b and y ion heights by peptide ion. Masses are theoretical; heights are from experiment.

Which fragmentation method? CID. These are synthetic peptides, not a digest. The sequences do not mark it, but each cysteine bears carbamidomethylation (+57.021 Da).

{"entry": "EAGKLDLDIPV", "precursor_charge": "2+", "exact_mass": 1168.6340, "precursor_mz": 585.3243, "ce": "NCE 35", "msms": {"201.087": [1, "b2+"], "215.139": [76, "y2+"], "250.147": [1, "b5++"], "258.108": [1, "b3+"], "328.223": [6, "y3+"], "364.203": [1, "b7++"], "386.203": [1, "b4+"], "443.250": [1, "y4+"], "478.258": [1, "b9++"], "485.284": [1, "y9++"], "499.287": [4, "b5+"], "520.803": [3, "y10++"], "526.785": [39, "b10++"], "556.334": [5, "y5+"], "614.314": [1, "b6+"], "671.361": [1, "y6+"], "727.398": [1, "b7+"], "784.445": [2, "y7+"], "842.425": [5, "b8+"], "912.540": [1, "y8+"], "955.509": [100, "b9+"], "969.562": [2, "y9+"], "1040.599": [1, "y10+"], "1052.562": [1, "b10+"]}}

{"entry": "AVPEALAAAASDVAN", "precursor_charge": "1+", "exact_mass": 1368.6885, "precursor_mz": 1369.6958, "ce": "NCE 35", "msms": {"581.329": [1, "b6+"], "647.299": [1, "y7+"], "652.366": [3, "b7+"], "718.337": [4, "y8+"], "723.404": [9, "b8+"], "789.374": [1, "y9+"], "794.441": [24, "b9+"], "865.478": [29, "b10+"], "952.510": [10, "b11+"], "973.495": [1, "y11+"], "1067.537": [35, "b12+"], "1166.605": [100, "b13+"], "1199.590": [30, "y13+"], "1237.642": [68, "b14+"]}}

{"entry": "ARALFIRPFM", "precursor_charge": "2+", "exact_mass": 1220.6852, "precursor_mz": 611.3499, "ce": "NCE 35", "msms": {"228.146": [14, "b2+"], "280.171": [8, "b5++"], "297.127": [16, "y2+"], "299.183": [6, "b3+"], "332.186": [6, "y5++"], "394.180": [21, "y3+"], "412.267": [11, "b4+"], "414.764": [68, "b7++"], "462.262": [21, "y7++"], "463.290": [20, "b8++"], "497.781": [100, "y8++"], "550.281": [36, "y4+"], "559.335": [31, "b5+"], "575.831": [17, "y9++"], "663.365": [32, "y5+"], "672.419": [20, "b6+"], "810.433": [38, "y6+"], "828.520": [11, "b7+"], "923.517": [18, "y7+"], "925.573": [19, "b8+"], "994.554": [75, "y8+"], "1072.641": [6, "b9+"], "1150.655": [1, "y9+"]}}

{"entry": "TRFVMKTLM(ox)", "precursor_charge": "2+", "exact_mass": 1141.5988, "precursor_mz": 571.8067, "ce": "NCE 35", "msms": {"166.053": [17, "y1+"], "258.156": [10, "b2+"], "279.137": [27, "y2+"], "318.170": [1, "b5++"], "380.185": [11, "y3+"], "382.218": [11, "b6++"], "405.224": [7, "b3+"], "432.742": [18, "b7++"], "489.284": [44, "b8++"], "504.293": [30, "b4+"], "508.280": [16, "y4+"], "521.283": [7, "y8++"], "635.333": [45, "b5+"], "639.320": [14, "y5+"], "738.389": [5, "y6+"], "763.428": [100, "b6+"], "864.476": [22, "b7+"], "885.457": [14, "y7+"], "977.560": [50, "b8+"]}}

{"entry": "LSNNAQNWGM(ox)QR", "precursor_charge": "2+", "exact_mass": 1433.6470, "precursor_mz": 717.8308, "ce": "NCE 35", "msms": {"201.123": [1, "b2+"], "303.178": [12, "y2+"], "315.166": [2, "b3+"], "404.182": [1, "y6++"], "429.209": [7, "b4+"], "450.213": [13, "y3+"], "468.211": [1, "y7++"], "500.246": [17, "b5+"], "503.730": [1, "y8++"], "507.234": [100, "y4+"], "560.751": [5, "y9++"], "617.773": [30, "y10++"], "628.305": [14, "b6+"], "661.289": [15, "y11++"], "693.314": [66, "y5+"], "742.348": [9, "b7+"], "807.357": [76, "y6+"], "928.427": [16, "b8+"], "935.415": [61, "y7+"], "985.449": [3, "b9+"], "1006.452": [26, "y8+"], "1120.495": [12, "y9+"], "1132.484": [4, "b10+"], "1234.538": [1, "y10+"], "1260.543": [7, "b11+"], "1321.570": [1, "y11+"]}}

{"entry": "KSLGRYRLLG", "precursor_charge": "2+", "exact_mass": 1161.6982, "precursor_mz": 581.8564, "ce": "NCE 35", "msms": {"189.123": [5, "y2+"], "216.134": [6, "b2+"], "302.207": [4, "y3+"], "311.190": [3, "y5++"], "329.218": [4, "b3+"], "353.206": [5, "b6++"], "386.240": [3, "b4+"], "389.240": [12, "y6++"], "417.751": [13, "y7++"], "431.256": [55, "b7++"], "458.309": [19, "y4+"], "474.293": [52, "y8++"], "487.798": [31, "b8++"], "517.809": [53, "y9++"], "542.341": [20, "b5+"], "544.340": [100, "b9++"], "621.372": [29, "y5+"], "705.404": [6, "b6+"], "777.473": [3, "y6+"], "834.494": [8, "y7+"], "861.505": [5, "b7+"], "947.578": [6, "y8+"], "974.589": [8, "b8+"], "1034.611": [10, "y9+"]}}